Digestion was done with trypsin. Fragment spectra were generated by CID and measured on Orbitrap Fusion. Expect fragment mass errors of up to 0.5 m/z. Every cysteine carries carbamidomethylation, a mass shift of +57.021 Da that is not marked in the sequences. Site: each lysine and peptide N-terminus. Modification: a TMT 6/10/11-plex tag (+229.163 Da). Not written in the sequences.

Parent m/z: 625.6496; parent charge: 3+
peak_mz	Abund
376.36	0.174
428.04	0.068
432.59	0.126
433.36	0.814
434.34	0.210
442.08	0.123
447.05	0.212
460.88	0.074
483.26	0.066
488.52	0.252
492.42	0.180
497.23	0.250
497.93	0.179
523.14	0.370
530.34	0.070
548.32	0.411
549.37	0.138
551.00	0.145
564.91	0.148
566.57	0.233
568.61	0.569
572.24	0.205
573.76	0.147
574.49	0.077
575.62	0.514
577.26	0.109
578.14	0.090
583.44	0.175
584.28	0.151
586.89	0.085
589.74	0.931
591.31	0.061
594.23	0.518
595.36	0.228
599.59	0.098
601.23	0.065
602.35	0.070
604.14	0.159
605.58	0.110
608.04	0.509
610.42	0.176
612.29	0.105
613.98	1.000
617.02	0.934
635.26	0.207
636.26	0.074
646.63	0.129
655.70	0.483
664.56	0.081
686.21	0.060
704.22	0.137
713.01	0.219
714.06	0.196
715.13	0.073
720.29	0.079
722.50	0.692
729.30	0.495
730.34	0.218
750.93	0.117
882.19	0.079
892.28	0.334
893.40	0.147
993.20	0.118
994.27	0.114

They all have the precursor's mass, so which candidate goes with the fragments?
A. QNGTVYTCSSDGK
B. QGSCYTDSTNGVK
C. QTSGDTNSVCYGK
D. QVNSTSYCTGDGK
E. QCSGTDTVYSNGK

QNGTVYTCSSDGK (A). Ion matches (b and y): 12 for A, 2 for B, 3 for C, 4 for D and 4 for E.

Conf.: 99%
Annotation:
mz,ion
376.36,y1
433.36,y2
434.34,y2 isotope
447.05,b6(2+)
483.26,y7-18(2+)
492.42,y7(2+)
497.23,b7(2+)
530.34,y3-18
548.32,y3
549.37,y3 isotope
573.76,y8(2+)
577.26,b8(2+)
602.35,a4
635.26,y4
636.26,y4 isotope
664.56,b10(2+)
713.01,b11-18(2+)
722.50,y5
729.30,b5
730.34,b5 isotope
882.19,y6
892.28,b6
893.40,b6 isotope